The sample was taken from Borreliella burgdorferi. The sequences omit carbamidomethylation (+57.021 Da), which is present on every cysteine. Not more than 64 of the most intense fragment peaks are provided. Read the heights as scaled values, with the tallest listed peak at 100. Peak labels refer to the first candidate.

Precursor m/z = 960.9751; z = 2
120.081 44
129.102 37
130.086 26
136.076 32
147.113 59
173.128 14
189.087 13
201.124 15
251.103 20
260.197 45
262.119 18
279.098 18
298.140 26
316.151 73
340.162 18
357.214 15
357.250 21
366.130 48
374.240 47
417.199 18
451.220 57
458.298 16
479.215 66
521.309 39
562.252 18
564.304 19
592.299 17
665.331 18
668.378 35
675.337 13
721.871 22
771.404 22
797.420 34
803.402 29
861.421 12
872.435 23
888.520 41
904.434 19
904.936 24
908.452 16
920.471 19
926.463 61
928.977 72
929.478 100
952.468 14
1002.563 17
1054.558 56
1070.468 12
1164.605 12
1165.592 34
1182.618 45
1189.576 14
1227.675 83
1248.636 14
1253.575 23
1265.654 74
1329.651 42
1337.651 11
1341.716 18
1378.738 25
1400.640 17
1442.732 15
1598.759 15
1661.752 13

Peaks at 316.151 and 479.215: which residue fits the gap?
The match is tyrosine (Y): gap 163.064, residue mass 163.063.

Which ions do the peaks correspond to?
[(147.113, "y1"), (260.197, "y2"), (374.240, "y3"), (521.309, "y4"), (668.378, "y5"), (797.420, "y6"), (926.463, "y7"), (1054.558, "y8"), (1182.618, "y9"), (1329.651, "y10"), (665.331, "y10²⁺"), (1442.732, "y11"), (721.871, "y11²⁺"), (803.402, "y12²⁺"), (904.434, "y14²⁺"), (201.124, "b2"), (316.151, "b3"), (479.215, "b4"), (592.299, "b5"), (1253.575, "b10"), (1400.640, "b11"), (1661.752, "b13"), (129.102, "y1-H2O"), (130.086, "y1-NH3"), (357.214, "y3-NH3"), (908.452, "y7-H2O"), (1164.605, "y9-H2O"), (1165.592, "y9-NH3"), (1265.654, "y10-CH4SO"), (1378.738, "y11-CH4SO"), (771.404, "y12-CH4SO²⁺"), (872.435, "y14-CH4SO²⁺"), (298.140, "b3-H2O"), (675.337, "b6-CH4SO"), (1189.576, "b10-CH4SO"), (173.128, "a2"), (451.220, "a4"), (564.304, "a5"), (928.977, "prec-CH4SO²⁺"), (952.468, "prec-NH3²⁺"), (251.103, "internal-DY-CO"), (262.119, "internal-FN"), (279.098, "internal-DY"), (366.130, "internal-SDY"), (120.081, "imm. F"), (136.076, "imm. Y"), (904.936, "y14²⁺+i"), (929.478, "prec-CH4SO²⁺+i")]

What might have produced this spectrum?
{"ISDYLM(ox)QKEEFFNIK": "99%"}